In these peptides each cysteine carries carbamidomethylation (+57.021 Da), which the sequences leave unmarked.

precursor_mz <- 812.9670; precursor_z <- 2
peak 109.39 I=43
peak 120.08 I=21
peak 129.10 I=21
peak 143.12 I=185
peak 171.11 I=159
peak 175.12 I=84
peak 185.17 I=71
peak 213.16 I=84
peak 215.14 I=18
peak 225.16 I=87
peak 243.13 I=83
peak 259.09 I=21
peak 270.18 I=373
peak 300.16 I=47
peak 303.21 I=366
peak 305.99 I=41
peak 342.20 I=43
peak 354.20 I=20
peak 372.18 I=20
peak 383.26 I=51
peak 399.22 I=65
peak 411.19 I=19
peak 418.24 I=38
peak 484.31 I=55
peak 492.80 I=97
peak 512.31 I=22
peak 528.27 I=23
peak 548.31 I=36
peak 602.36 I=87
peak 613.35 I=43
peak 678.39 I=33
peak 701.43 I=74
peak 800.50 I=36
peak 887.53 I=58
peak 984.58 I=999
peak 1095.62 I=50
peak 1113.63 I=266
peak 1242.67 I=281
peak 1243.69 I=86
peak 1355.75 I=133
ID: GIVLEEPSVVAIDKR
Est. probability: 99%
Monoisotopic mass: 1623.9196 Da; Share of listed intensity explained: 91%; Backbone bonds with an ion: 12 of 14; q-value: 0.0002; Source protein: Cell shape-determining protein MreB (mreB1, Q18CM0); Position in protein: 23-37; Precursor neutral mass: 1623.919 Da
Peak labels:
peak 109.39 I=43 (unknown)
peak 120.08 I=21 (unknown)
peak 129.10 I=21 (unknown)
peak 143.12 I=185 (a2+)
peak 171.11 I=159 (b2+)
peak 175.12 I=84 (y1+)
peak 185.17 I=71 (int. IV-CO)
peak 213.16 I=84 (int. IV)
peak 215.14 I=18 (int. LE-CO)
peak 225.16 I=87 (unknown)
peak 243.13 I=83 (int. LE)
peak 259.09 I=21 (int. EE)
peak 270.18 I=373 (b3+)
peak 300.16 I=47 (int. AID)
peak 303.21 I=366 (y2+)
peak 305.99 I=41 (unknown)
peak 342.20 I=43 (int. VLE)
peak 354.20 I=20 (unknown)
peak 372.18 I=20 (int. LEE)
peak 383.26 I=51 (b4+)
peak 399.22 I=65 (int. VAID)
peak 411.19 I=19 (unknown)
peak 418.24 I=38 (y3+)
peak 484.31 I=55 (a5+)
peak 492.80 I=97 (y9++)
peak 512.31 I=22 (b5+)
peak 528.27 I=23 (unknown)
peak 548.31 I=36 (y10-H2O++)
peak 602.36 I=87 (y5+)
peak 613.35 I=43 (unknown)
peak 678.39 I=33 (y12++)
peak 701.43 I=74 (y6+)
peak 800.50 I=36 (y7+)
peak 887.53 I=58 (y8+)
peak 984.58 I=999 (y9+)
peak 1095.62 I=50 (y10-H2O+)
peak 1113.63 I=266 (y10+)
peak 1242.67 I=281 (y11+)
peak 1243.69 I=86 (unknown)
peak 1355.75 I=133 (y12+)

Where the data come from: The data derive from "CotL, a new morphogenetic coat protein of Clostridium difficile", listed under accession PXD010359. This sample is of Clostridioides difficile 630 origin. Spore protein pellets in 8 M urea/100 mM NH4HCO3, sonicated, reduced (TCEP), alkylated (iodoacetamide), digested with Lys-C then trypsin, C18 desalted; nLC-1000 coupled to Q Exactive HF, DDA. Digest: trypsin. Which instrument and fragmentation? Q Exactive HF and HCD.